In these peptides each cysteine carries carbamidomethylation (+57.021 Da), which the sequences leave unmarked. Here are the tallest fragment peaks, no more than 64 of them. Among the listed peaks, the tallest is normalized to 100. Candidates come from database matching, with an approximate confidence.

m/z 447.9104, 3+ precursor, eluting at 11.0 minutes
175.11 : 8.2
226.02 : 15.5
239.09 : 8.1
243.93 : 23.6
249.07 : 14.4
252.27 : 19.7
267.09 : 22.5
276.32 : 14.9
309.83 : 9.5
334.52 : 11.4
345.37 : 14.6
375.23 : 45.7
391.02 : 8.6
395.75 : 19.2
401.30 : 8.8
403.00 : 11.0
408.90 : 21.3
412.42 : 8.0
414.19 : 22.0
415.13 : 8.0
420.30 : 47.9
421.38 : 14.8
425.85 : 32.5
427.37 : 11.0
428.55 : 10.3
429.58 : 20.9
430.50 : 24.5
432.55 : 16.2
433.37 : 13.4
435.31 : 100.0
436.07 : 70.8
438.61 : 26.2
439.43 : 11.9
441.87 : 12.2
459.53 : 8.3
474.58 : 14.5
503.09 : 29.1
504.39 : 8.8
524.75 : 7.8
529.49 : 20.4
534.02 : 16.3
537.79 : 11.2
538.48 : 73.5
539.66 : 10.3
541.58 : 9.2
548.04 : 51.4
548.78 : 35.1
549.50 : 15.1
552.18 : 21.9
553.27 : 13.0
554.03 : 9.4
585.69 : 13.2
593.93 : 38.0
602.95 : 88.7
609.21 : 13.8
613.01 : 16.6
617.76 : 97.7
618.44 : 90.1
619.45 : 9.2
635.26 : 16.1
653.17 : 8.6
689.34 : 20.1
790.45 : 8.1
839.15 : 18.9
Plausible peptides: {"HEATLTADKVTR": "very strong"}
Chemical formula: C56H96N18O20; Precursor mass error: +3.4 ppm; Share of listed intensity explained: 37%; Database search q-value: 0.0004; Protein: Phosphomannomutase (C8U37_10129, A0A2T5IQT0); Organism: Trichococcus patagoniensis; Stretches of unproven order: A3-L5
Peak annotations:
- 175.11: y1
- 239.09: a2
- 249.07: b2-H2O
- 252.27: y4++
- 267.09: b2
- 309.83: y5++
- 345.37: y6++
- 375.23: y3
- 395.75: y7++
- 420.30: b8++
- 524.75: b10-H2O++
- 534.02: b10++
- 538.48: y10++
- 552.18: b5
- 602.95: y11++
- 618.44: y5
- 619.45: y5 M+1
- 635.26: b6-H2O
- 689.34: y6
- 790.45: y7

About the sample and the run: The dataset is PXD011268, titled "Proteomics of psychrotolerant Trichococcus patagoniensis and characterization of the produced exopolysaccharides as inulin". The material is from Trichococcus patagoniensis. Sample conditions: strain: DSM 18806T; material: cells; treatment: growth at 0 °C; extract: French press lysate, in-gel tryptic digest; fraction: gel slice b. Peptides were generated by digestion with trypsin. Fragmentation was carried out by CID, with LTQ Orbitrap as the instrument. The fragment scans are low resolution (about ±0.5 m/z).